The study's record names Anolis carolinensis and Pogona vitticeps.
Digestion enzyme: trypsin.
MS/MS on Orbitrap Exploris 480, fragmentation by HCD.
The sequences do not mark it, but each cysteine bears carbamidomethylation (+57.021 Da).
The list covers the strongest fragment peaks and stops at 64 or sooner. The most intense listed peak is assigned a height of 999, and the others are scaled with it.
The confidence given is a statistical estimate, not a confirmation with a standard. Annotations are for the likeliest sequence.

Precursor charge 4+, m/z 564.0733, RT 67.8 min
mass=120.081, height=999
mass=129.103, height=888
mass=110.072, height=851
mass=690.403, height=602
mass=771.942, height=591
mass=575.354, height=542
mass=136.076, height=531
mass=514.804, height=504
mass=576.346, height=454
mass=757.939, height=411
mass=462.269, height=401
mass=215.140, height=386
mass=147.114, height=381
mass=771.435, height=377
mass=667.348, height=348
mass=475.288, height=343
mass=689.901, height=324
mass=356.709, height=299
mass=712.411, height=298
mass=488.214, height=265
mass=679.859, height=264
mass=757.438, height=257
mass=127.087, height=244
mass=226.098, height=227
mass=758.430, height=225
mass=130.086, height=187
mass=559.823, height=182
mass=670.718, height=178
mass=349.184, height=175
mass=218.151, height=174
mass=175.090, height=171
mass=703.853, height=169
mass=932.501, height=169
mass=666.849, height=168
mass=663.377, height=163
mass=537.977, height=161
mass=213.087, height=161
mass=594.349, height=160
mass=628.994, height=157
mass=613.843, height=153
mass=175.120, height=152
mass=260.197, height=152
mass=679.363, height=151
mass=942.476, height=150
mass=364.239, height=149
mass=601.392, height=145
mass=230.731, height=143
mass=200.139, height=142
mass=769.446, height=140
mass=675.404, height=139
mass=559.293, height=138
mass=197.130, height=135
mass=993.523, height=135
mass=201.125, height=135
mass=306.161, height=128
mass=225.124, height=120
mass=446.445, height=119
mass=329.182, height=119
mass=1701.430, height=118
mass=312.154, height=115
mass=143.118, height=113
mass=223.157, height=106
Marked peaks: 110.07 imm H; 120.08 imm F; 136.08 imm Y; 175.12 y(1); 349.18 y(3); 356.71 y(6)^2; 462.27 y(4); 514.80 b(8)^2; 575.35 y(5); 689.90 b(12)^2; 712.41 y(6); 769.45 b(6)-NH3; 771.44 b(13)^2; 771.94 b(13)^2 iso1; 932.50 y(8)
Call: RVQRFVLEPPVGYHLISSR [90%]
Mods: none
Mass error: +4.4 ppm
Share of listed intensity explained: 39%
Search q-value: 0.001
Taxon: Pogona vitticeps
Neutral mass: 2252.264 Da